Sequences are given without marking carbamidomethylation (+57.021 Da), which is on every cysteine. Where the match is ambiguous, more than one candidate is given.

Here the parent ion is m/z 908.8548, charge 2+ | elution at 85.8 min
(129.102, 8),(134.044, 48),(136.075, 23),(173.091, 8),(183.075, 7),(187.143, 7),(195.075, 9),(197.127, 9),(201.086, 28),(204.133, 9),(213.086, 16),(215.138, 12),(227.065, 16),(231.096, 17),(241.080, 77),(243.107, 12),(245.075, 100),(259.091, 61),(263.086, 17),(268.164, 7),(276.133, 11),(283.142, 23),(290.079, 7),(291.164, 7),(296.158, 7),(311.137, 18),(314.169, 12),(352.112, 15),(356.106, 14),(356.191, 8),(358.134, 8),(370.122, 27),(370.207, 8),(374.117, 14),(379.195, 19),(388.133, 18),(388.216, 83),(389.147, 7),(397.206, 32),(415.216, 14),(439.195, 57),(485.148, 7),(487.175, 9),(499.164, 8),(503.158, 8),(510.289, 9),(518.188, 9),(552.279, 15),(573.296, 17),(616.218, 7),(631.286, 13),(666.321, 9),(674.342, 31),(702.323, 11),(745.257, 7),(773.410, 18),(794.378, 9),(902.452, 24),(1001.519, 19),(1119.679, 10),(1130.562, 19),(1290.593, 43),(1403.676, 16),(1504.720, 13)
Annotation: {"y2-18": 245.075, "b3": 439.195, "y1": 134.044, "EEE-18 internal": 370.122, "a2": 283.142, "imm Y": 136.075, "EEE internal": 388.133, "b2": 311.137, "y2": 263.086, "b4": 552.279, "y3-18": 374.117, "b6": 794.378, "b5": 666.321, "NQDE internal": 487.175, "QIN internal": 356.191, "NQD internal": 358.134, "y4-18": 503.158}
Peptide: YFQINQDEEEEEED [99%]
Elemental formula: C76H105N17O35 | Precursor error: -0.5 ppm | Explained intensity: 33% | Bonds covered: 7 of 13 | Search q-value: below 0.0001 | Residues whose order the peaks leave open: Y1-F2, D7-E12
Probable second peptide in the scan: EALTLCEVEVTGQPSGK, charge 2, m/z 909.45; its peaks: b2 201.086, y2 204.133, y3 291.164, b3 314.169, y4 388.216, b4 415.216, y6 573.296, y7 674.342, y8 773.410, y9 902.452, y10 1001.519, y11 1130.562, y12 1290.593, y13 1403.676, y14 1504.720

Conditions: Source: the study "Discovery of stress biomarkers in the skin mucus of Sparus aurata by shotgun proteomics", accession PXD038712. Species: Sparus aurata. Recorded for this sample: material: skin mucus; treatment: hypoxia. Digested with trypsin. Note that the instrument was Q Exactive.